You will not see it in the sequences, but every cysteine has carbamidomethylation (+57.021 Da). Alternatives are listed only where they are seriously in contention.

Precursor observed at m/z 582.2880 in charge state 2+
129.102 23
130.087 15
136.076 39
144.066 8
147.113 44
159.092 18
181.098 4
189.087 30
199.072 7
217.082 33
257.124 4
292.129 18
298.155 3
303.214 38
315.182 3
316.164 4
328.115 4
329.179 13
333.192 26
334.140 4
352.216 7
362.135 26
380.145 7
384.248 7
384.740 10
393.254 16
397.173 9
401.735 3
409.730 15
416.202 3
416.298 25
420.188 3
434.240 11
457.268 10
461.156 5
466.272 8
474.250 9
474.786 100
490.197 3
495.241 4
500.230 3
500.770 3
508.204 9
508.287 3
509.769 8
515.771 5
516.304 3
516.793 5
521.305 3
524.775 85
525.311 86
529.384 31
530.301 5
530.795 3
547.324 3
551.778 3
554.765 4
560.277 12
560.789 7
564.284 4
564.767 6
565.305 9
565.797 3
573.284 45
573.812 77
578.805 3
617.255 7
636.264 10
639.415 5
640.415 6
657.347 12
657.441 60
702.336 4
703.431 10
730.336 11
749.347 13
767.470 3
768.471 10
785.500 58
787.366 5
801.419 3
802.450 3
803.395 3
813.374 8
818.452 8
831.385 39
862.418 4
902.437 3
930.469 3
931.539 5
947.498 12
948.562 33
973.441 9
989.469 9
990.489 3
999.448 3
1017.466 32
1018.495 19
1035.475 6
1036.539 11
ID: DTEDRITWK (99%)
Formula: C50H78N14O18
Matched intensity: 37%
Residues the ladder does not order: none
Explained peaks: 129.102 (y1-18); 130.087 (y1-17); 147.113 (y1); 159.092 (Imm-W); 189.087 (a2); 199.072 (b2-18); 217.082 (b2); 315.182 (y2-18); 316.164 (y2-17); 328.115 (b3-18); 333.192 (y2); 352.216 (y5^2); 409.730 (y6^2); 434.240 (y3); 461.156 (b4); 474.250 (y7^2); 500.230 (b8-18^2); 515.771 (y8-18^2); 524.775 (y8^2); 530.301 (y4-17); 547.324 (y4); 573.284 (precursor-18^2); 617.255 (b5); 703.431 (y5); 730.336 (b6); 801.419 (y6-17); 803.395 (a7); 813.374 (b7-18); 818.452 (y6); 831.385 (b7); 930.469 (y7-17); 947.498 (y7); 989.469 (a8); 999.448 (b8-18); 1017.466 (b8)
Likely also present: DTYQQLIRK (2+, m/z 582.82): 303.214 (y2); 380.145 (b3); 416.298 (y3); 508.204 (b4); 529.384 (y4); 636.264 (b5); 657.441 (y5); 749.347 (b6); 785.500 (y6); 948.562 (y7)

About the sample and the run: Sample details: run type: standard. Peptide fragmentation: HCD. The sample consists of synthetic peptides.